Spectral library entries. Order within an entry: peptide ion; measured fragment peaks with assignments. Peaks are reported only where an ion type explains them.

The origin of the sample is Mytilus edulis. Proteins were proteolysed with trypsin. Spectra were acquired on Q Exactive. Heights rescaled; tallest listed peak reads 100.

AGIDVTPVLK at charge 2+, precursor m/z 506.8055
72.081 / 24% imm(V)
74.060 / 10% imm(T)
84.081 / 19% imm(K-NH3)
86.097 / 100% imm(L/I)
88.040 / 5% imm(D)
101.071 / 8% a(2)
129.066 / 6% b(2)
129.102 / 22% y(1)-H2O
130.086 / 8% y(1)-NH3
143.118 / 11% internal-GI-CO
147.113 / 12% y(1)
169.133 / 9% internal-PV-CO
171.112 / 3% internal-GI
173.128 / 9% internal-VT-CO
183.113 / 4% internal-VT-H2O
197.128 / 10% internal-PV
201.124 / 7% internal-VT
229.118 / 6% internal-ID
242.149 / 3% b(3)
260.196 / 7% y(2)
286.139 / 2% internal-GID
298.176 / 3% internal-VTP
310.211 / 4% internal-PVL
357.176 / 3% b(4)
456.318 / 18% y(4)
557.365 / 7% y(5)
656.433 / 8% y(6)
771.460 / 24% y(7)
Certainty: secure, 99%

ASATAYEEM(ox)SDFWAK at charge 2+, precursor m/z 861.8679
120.081 / 26% imm(F)
129.102 / 100% y(1)-H2O
130.085 / 15% y(1)-NH3
136.075 / 79% imm(Y)
147.112 / 28% y(1)
159.076 / 25% b(2)
159.090 / 18% imm(W)
173.091 / 18% internal-AT
200.139 / 23% y(2)-H2O
212.102 / 28% b(3)-H2O
230.111 / 17% b(3)
313.149 / 61% b(4)-H2O
331.159 / 15% b(4)
384.186 / 21% b(5)-H2O
404.231 / 24% y(3)
551.296 / 34% y(4)
753.359 / 24% y(6)
900.380 / 25% y(7)
965.432 / 25% y(8)-CH4SO
1029.419 / 31% y(8)
1158.468 / 32% y(9)
1321.542 / 85% y(10)
Certainty: secure, 99%

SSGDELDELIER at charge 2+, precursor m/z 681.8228
102.055 / 29% imm(E)
147.076 / 40% a(2)
157.061 / 15% b(2)-H2O
175.071 / 29% b(2)
175.118 / 46% y(1)
214.081 / 15% b(3)-H2O
260.087 / 15% internal-SGD
302.097 / 13% internal-GDE
304.160 / 19% y(2)
347.118 / 15% b(4)
358.159 / 13% internal-DEL
417.243 / 24% y(3)
458.151 / 10% b(5)-H2O
530.329 / 28% y(4)
659.372 / 54% y(5)
774.397 / 100% y(6)
887.482 / 73% y(7)
998.511 / 14% y(8)-H2O
1016.524 / 41% y(8)
1131.550 / 22% y(9)
1188.574 / 52% y(10)
Certainty: secure, 99%

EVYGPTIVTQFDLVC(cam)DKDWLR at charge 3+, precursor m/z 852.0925
181.096 / 26% internal-PT-H2O
199.107 / 11% internal-PT
201.123 / 100% a(2)
229.117 / 36% b(2)
230.113 / 10% internal-TQ
374.171 / 13% b(3)-H2O
474.280 / 43% y(3)
496.732 / 8% y(7) 2+
660.318 / 10% y(10) 2+
717.399 / 41% y(5)
789.373 / 16% y(12)-NH3 2+
832.440 / 11% y(6)
848.414 / 51% y(13) 2+
897.947 / 58% y(14) 2+
954.483 / 11% y(15) 2+
992.457 / 70% y(7)
1005.000 / 12% y(16) 2+
1082.047 / 24% y(18) 2+
1091.531 / 44% y(8)
1204.608 / 51% y(9)
1319.631 / 69% y(10)
1466.712 / 61% y(11)
1577.757 / 32% y(12)-NH3
1594.765 / 36% y(12)
1677.785 / 10% y(13)-H2O
1695.826 / 65% y(13)
1794.873 / 39% y(14)
Certainty: secure, 99%

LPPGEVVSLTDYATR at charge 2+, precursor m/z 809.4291
136.075 / 9% imm(Y)
175.118 / 11% y(1)
183.149 / 22% a(2)
211.144 / 12% b(2)
284.121 / 10% internal-PGE
328.186 / 11% internal-EVV
381.176 / 8% internal-PPGE
383.191 / 14% internal-PGEV
510.265 / 23% y(4)
579.312 / 7% internal-PPGEVV
704.359 / 12% y(13) 2+
726.342 / 8% y(6)
752.883 / 87% y(14) 2+
926.452 / 29% y(8)
1025.527 / 26% y(9)
1124.593 / 13% y(10)
1310.653 / 16% y(12)
1407.708 / 100% y(13)
Certainty: secure, 99%

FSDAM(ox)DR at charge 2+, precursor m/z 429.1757
60.045 / 1% imm(S)
88.040 / 1% imm(D)
112.087 / 4% imm(R-NH3)
120.081 / 100% imm(F)
157.108 / 3% y(1)-H2O
158.092 / 4% y(1)-NH3
175.119 / 15% y(1)
203.065 / 1% internal-SD
207.112 / 13% a(2)
235.108 / 2% b(2)
290.145 / 1% y(2)
373.179 / 2% y(3)-CH4SO
437.182 / 1% y(3)
444.220 / 12% y(4)-CH4SO
508.217 / 6% y(4)
559.246 / 15% y(5)-CH4SO
623.245 / 8% y(5)
646.278 / 18% y(6)-CH4SO
710.276 / 10% y(6)
Certainty: secure, 99%